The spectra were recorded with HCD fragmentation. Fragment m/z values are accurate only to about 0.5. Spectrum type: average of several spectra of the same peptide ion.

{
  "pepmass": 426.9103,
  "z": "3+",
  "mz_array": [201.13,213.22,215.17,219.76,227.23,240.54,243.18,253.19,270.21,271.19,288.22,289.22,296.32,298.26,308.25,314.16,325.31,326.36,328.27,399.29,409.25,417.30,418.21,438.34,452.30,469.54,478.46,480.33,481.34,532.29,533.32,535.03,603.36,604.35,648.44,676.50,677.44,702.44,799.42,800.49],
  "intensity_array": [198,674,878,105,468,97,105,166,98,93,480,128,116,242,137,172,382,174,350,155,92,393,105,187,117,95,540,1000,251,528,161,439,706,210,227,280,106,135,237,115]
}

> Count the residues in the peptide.
11 residues long.

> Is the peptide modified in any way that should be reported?
Yes, the peptide has cyclisation to pyroglutamate on E1.

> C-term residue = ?
Arginine, i.e. R.

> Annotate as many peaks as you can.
[(288.22, "y2"), (417.30, "y3"), (532.29, "y4"), (603.36, "y5"), (702.44, "y6"), (799.42, "y7"), (478.46, "y8++"), (535.03, "y9++"), (480.33, "b4"), (676.50, "b6"), (270.21, "y2-H2O"), (399.29, "y3-H2O"), (296.32, "a3"), (452.30, "a4"), (418.21, "y3 isotope"), (481.34, "b4 isotope"), (533.32, "y4 isotope"), (604.35, "y5 isotope"), (677.44, "b6 isotope"), (800.49, "y7 isotope")]

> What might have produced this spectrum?
- E[Glu->pyro-Glu]VLRPVADELR (prob. 99%)